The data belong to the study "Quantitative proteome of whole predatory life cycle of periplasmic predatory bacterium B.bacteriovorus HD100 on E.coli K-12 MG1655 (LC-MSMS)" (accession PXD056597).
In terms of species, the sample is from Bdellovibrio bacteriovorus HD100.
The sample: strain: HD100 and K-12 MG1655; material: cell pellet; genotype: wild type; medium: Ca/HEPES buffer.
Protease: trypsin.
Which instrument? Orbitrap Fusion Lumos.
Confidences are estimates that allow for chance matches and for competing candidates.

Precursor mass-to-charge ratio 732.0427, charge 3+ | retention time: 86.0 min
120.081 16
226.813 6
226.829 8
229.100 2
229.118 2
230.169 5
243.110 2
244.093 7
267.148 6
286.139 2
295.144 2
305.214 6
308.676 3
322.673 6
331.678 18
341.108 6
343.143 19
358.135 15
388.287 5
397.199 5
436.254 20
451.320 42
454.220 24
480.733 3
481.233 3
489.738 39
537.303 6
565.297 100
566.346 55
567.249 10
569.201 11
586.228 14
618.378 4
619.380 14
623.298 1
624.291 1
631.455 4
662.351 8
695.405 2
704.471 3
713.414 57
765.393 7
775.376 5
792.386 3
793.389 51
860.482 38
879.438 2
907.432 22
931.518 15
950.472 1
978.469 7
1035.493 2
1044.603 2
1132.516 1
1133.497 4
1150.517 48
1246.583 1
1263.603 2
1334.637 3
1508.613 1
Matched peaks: imm(F) (120.081) | internal PM (229.100) | internal DL (229.118) | internal NAG (243.110) | internal AGD (244.093) | internal FF-28 (267.148) | internal GDL (286.139) | internal FF (295.144) | whole tag (305.214) | internal PMN (343.143) | internal NAGD (358.135) | b1 (436.254) | y1 (451.320) | a2 (537.303) | b2 (565.297) | y2 (566.346) | internal PMNAGD (586.228) | b3 (662.351) | y3-18 (695.405) | y3 (713.414) | a4 (765.393) | b4-18 (775.376) | b4 (793.389) | y4 (860.482) | a5 (879.438) | b5 (907.432) | y5 (931.518) | a6 (950.472) | b6 (978.469) | b7 (1035.493) | y6 (1044.603) | b8-18 (1132.516) | b8-17 (1133.497) | b8 (1150.517) | b9-17 (1246.583) | b9 (1263.603) | b10 (1334.637)
Putative IDs:
  (+304.21)-MEPMNAGDLAFFDK(+304.21) [medium]
  (+304.21)-MEPMNAGDIAFFDK(+304.21) [very low]
These differ only by I and L, which have the same mass.
Precursor neutral mass: 2193.106 Da